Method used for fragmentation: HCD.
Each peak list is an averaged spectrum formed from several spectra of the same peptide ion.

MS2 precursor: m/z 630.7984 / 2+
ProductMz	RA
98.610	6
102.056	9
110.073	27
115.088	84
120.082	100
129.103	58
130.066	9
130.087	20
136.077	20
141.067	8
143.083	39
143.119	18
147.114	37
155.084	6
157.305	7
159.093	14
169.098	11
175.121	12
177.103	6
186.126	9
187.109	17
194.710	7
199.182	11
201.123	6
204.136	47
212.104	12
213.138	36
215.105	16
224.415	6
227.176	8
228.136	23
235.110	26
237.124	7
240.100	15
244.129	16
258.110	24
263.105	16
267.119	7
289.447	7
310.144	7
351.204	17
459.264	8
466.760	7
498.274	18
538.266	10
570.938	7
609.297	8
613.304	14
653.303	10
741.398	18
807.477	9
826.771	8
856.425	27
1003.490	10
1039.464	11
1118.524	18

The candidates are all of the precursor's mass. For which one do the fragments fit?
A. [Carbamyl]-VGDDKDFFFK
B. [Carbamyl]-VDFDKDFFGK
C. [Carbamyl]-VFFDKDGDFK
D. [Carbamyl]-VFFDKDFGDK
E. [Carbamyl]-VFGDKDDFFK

The answer is B. For the b and y ions, the match counts are 3 for A, 11 for B, 3 for C, 3 for D and 3 for E.

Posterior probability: 99%
Fragment matches:
a(1)+ 115.088
immonium F 120.082
y(1)-H2O+ 129.103
y(1)-NH3+ 130.087
b(1)+ 143.083
y(1)+ 147.114
y(2)-H2O+ 186.126
y(2)-NH3+ 187.109
y(2)+ 204.136
int. DF-CO 235.110
b(2)-H2O+ 240.100
int. DK 244.129
b(2)+ 258.110
int. DF 263.105
y(3)+ 351.204
y(4)+ 498.274
int. KDFF 538.266
y(5)+ 613.304
y(6)+ 741.398
y(7)+ 856.425
y(8)+ 1003.490
b(8)-H2O+ 1039.464
y(9)+ 1118.524